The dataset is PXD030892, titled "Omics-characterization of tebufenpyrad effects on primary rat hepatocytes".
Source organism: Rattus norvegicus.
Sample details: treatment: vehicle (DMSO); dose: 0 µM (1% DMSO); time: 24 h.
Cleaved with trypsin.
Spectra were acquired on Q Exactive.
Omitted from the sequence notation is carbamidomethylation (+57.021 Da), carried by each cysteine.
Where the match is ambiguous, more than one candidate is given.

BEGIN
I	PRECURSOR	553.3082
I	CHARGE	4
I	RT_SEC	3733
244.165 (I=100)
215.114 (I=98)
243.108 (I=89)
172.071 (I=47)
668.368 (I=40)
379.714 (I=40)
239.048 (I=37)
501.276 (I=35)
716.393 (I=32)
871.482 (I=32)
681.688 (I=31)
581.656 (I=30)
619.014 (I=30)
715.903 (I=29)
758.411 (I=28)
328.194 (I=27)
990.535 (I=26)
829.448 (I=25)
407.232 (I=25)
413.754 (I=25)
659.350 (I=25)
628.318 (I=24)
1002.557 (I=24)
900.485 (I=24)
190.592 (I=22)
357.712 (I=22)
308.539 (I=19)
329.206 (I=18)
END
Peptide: GGGALLGDRWILTAAHTIYPK
How sure: 99%
Formula: C102H160N28O27
Monoisotopic mass: 2209.2008 Da
Precursor mass error: +1.3 ppm
Bonds covered: 10 of 20
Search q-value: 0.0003
Observed mass: 2209.204 Da
Labelled peaks:
- b3, 172.07
- a4, 215.11
- b4, 243.11
- y2, 244.17
- y6 2+, 379.71
- y3, 407.23
- y9 2+, 501.28
- y16 3+, 619.01
- y6, 758.41
- y7, 829.45
- y15 2+, 871.48
- y8, 900.49